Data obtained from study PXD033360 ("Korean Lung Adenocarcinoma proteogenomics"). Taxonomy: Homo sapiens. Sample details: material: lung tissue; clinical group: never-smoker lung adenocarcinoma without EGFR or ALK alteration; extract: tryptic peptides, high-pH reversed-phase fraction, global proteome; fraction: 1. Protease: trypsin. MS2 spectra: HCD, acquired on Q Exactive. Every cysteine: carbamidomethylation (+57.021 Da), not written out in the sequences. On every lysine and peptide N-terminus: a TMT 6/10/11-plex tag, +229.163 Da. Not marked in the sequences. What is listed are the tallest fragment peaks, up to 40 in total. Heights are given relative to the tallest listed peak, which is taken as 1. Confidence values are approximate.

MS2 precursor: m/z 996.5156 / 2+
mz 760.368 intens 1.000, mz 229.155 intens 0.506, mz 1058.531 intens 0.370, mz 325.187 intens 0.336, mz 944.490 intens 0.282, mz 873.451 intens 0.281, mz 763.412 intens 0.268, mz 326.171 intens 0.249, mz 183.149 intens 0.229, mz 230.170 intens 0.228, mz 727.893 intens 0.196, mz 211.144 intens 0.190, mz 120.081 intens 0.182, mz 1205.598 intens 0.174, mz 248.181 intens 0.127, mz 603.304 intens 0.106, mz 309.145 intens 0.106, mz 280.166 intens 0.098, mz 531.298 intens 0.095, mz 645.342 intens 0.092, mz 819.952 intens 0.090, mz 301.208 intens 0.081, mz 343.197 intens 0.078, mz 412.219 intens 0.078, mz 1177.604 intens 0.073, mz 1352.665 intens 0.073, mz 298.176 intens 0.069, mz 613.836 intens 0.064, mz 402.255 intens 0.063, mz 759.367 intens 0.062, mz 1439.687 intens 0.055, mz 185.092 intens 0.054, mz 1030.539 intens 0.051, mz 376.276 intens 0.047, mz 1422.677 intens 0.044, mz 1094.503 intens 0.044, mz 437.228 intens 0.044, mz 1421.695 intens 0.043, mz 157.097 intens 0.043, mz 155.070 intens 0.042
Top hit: ATENDIANFFSPLNPI
Reliability: 0.99
Modifications: only the fixed ones
Molecular formula: C88[13C]4H139N20[15N]O28
Cleavages seen: 12 of 15
Measured neutral mass: 1991.017 Da
Cleavage: one end was not made by the enzyme
Peaks accounted for:
229.155,y2 +PI
343.197,y3 +N
301.208,b1 +A
402.255,b2 +T
531.298,b3 +E
645.342,b4 +N
760.368,b5 +D
873.451,b6 +I
944.490,b7 +A
1058.531,b8 +N
1205.598,b9 +F
1352.665,b10 +F
211.144,y2-H2O
325.187,y3-H2O
326.171,y3-NH3
1030.539,y9-H2O
1421.695,b11-H2O
1422.677,b11-NH3
1177.604,a9
157.097,internal SP-CO
185.092,internal SP
280.166,internal SPL-H2O
298.176,internal SPL
412.219,internal SPLN
120.081,F immonium
230.170,whole tag